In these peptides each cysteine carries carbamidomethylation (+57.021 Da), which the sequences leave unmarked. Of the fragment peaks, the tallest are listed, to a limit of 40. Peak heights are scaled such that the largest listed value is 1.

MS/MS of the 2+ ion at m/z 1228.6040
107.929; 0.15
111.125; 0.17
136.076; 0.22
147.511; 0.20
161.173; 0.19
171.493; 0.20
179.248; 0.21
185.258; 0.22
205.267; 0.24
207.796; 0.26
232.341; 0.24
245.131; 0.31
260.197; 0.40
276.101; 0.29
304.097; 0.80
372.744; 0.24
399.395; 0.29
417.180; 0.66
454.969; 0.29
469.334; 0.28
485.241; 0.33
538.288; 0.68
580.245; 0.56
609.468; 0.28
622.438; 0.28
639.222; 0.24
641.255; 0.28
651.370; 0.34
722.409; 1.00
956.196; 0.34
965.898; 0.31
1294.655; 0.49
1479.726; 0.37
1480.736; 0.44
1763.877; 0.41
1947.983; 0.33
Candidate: GDMLYINGLNAEQTDVAIYDLK
Posterior probability: 0.90
Modified residues: none
Theoretical neutral mass: 2455.1941 Da
Share of listed intensity explained: 56%
Fragment assignments:
107.929; 0.15 <n/a>
111.125; 0.17 <n/a>
136.076; 0.22 <Imm-Y>
147.511; 0.20 <n/a>
161.173; 0.19 <n/a>
171.493; 0.20 <n/a>
179.248; 0.21 <n/a>
185.258; 0.22 <n/a>
205.267; 0.24 <n/a>
207.796; 0.26 <n/a>
232.341; 0.24 <n/a>
245.131; 0.31 <int. ML>
260.197; 0.40 <y_2>
276.101; 0.29 <a_3>
304.097; 0.80 <b_3>
372.744; 0.24 <n/a>
399.395; 0.29 <n/a>
417.180; 0.66 <b_4>
454.969; 0.29 <n/a>
469.334; 0.28 <n/a>
485.241; 0.33 <n/a>
538.288; 0.68 <y_4>
580.245; 0.56 <b_5>
609.468; 0.28 <n/a>
622.438; 0.28 <n/a>
639.222; 0.24 <n/a>
641.255; 0.28 <n/a>
651.370; 0.34 <y_5>
722.409; 1.00 <y_6>
956.196; 0.34 <n/a>
965.898; 0.31 <n/a>
1294.655; 0.49 <y_11>
1479.726; 0.37 <y_13>
1480.736; 0.44 <y_13 M+1>
1763.877; 0.41 <y_16>
1947.983; 0.33 <n/a>

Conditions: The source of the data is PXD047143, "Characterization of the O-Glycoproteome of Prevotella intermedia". The sample was obtained from Prevotella intermedia ATCC 25611 = DSM 20706. Recorded for this sample: strain: ATCC 25611. The proteins had been digested by trypsin. Data were collected on Orbitrap Fusion Lumos.